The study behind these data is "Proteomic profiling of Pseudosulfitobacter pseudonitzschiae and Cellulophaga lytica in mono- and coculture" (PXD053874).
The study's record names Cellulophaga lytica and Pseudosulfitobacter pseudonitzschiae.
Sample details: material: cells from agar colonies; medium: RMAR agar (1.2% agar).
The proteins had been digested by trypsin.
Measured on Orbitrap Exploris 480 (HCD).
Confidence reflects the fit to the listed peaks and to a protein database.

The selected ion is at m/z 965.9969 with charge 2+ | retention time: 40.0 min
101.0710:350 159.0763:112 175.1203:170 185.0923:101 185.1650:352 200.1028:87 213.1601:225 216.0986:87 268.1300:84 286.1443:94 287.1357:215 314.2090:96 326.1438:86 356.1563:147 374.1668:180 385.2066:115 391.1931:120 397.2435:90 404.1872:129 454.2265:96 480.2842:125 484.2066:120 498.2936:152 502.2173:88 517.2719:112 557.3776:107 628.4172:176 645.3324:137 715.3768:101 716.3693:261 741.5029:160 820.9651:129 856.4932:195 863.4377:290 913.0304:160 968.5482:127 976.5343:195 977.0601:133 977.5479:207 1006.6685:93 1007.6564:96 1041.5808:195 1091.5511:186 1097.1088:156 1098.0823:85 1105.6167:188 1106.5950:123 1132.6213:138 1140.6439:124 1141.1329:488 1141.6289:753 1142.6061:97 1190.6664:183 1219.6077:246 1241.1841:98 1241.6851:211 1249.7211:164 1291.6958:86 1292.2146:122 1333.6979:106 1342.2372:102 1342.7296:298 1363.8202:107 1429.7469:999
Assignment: SAQSQPIQDIFAQINDR
ID confidence: probable, 90%
Modifications: none; Theoretical neutral mass: 1929.9545 Da; Share of listed intensity explained: 33%; Bond coverage: 12 of 16; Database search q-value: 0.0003; Species: Cellulophaga lytica; Measured neutral mass: 1929.979 Da
Identified fragments:
101.0710 350 Q immonium
159.0763 112 b2
175.1203 170 y1
185.0923 101 ?
185.1650 352 ?
200.1028 87 ?
213.1601 225 ?
216.0986 87 ?
268.1300 84 ?
286.1443 94 ?
287.1357 215 b3
314.2090 96 ?
326.1438 86 ?
356.1563 147 b4-H2O
374.1668 180 b4
385.2066 115 ?
391.1931 120 ?
397.2435 90 ?
404.1872 129 y3
454.2265 96 int(PIQD)
480.2842 125 ?
484.2066 120 ?
498.2936 152 ?
502.2173 88 ?
517.2719 112 y4
557.3776 107 ?
628.4172 176 ?
645.3324 137 y5
715.3768 101 y12²⁺
716.3693 261 y6
741.5029 160 ?
820.9651 129 ?
856.4932 195 ?
863.4377 290 y7
913.0304 160 ?
968.5482 127 ?
976.5343 195 ?
977.0601 133 ?
977.5479 207 ?
1006.6685 93 ?
1007.6564 96 ?
1041.5808 195 ?
1091.5511 186 y9
1097.1088 156 ?
1098.0823 85 ?
1105.6167 188 ?
1106.5950 123 ?
1132.6213 138 ?
1140.6439 124 ?
1141.1329 488 ?
1141.6289 753 ?
1142.6061 97 ?
1190.6664 183 ?
1219.6077 246 y10
1241.1841 98 ?
1241.6851 211 ?
1249.7211 164 ?
1291.6958 86 ?
1292.2146 122 ?
1333.6979 106 ?
1342.2372 102 ?
1342.7296 298 ?
1363.8202 107 ?
1429.7469 999 y12